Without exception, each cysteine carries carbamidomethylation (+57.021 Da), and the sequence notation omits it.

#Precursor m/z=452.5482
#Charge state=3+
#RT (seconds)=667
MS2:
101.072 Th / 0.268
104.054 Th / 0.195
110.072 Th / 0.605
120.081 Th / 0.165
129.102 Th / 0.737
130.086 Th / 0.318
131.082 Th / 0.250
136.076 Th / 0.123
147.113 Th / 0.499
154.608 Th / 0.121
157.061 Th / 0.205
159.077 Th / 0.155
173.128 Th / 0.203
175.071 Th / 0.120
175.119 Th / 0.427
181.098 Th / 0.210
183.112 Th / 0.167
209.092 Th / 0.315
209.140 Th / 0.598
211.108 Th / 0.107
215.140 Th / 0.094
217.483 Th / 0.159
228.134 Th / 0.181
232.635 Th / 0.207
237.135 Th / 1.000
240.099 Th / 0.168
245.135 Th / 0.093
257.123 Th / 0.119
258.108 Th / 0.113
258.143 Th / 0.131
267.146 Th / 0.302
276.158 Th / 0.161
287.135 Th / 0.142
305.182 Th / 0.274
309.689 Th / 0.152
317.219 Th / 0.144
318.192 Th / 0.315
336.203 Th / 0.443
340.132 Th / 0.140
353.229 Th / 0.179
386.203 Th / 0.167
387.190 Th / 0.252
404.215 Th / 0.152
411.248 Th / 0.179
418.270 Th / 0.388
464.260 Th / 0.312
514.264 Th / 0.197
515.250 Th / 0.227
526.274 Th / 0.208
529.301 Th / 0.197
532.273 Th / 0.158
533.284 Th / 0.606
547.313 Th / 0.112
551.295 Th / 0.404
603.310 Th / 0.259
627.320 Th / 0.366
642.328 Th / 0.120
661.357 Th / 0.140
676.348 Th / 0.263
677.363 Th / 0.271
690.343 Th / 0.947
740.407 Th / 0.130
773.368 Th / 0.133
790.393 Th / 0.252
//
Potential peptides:
#1 SDNNNALTDVHR - probable
Molecular formula: C53H86N20O22 | Theoretical neutral mass: 1354.6226 Da | Precursor mass error: +0.2 ppm | Cleavages seen: 5 of 11 | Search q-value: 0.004 | Protein match: glycine--tRNA ligase (H312_02793, A0A059EYK8) | Residues: 146-157 | Observed mass: 1354.623 Da | Stretches of unproven order: S1-A6, V10-H11
Marked peaks: 110.07 (immonium H), 175.07 (a2), 175.12 (y1), 411.25 (y3), 526.27 (y4), 627.32 (y5), 740.41 (y6)

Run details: The sample was obtained from Anncaliia algerae. Conditions of this sample: material: purified polar tubes from germinated spores; extract: 2.5% SDS extract. Protein cleavage by trypsin. Spectra were recorded on Q Exactive HF using HCD fragmentation.